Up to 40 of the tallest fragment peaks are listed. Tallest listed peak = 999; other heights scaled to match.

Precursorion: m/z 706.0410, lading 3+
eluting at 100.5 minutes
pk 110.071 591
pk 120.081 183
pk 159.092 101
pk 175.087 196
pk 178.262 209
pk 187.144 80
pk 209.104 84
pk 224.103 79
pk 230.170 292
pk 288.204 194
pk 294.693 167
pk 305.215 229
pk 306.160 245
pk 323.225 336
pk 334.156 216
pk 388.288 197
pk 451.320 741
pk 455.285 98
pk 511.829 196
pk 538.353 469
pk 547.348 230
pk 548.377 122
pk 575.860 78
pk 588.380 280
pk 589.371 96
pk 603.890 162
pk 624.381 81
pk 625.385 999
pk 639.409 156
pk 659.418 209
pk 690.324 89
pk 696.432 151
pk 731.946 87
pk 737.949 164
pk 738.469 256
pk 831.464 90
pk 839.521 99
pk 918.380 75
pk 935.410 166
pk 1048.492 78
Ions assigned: 120.081 [immonium F], 159.092 [immonium W], 305.215 [intact tag], 306.160 [a2], 334.156 [b2], 451.320 [y1], 538.353 [y2], 625.385 [y3], 690.324 [b5], 738.469 [y4], 839.521 [y5], 918.380 [b7-NH3], 935.410 [b7], 1048.492 [b8]
Peptide candidates:
1) FWQDLMNIAGTTLSSK[TMTpro] - 99%
Molecular formula: C89[13C]7H151N21[15N]2O28S; Calculated monoisotopic mass: 2115.0995 Da; Mass error: +0.8 ppm; Explained intensity: 46%; Bonds covered: 9 of 15; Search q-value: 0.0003; Source protein: T-complex protein 1 subunit beta (Cct2, P80314); Organism: Mus musculus; Residues whose order the peaks leave open: F1-W2, Q3-L5, M6-N7, A9-T11

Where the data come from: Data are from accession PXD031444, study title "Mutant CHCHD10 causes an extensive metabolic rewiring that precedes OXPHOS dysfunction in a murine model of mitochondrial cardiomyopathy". The material is from Mus musculus. Conditions of this sample: material: heart. The protease used was trypsin. Instrument: Orbitrap Fusion Lumos (fragmentation by HCD).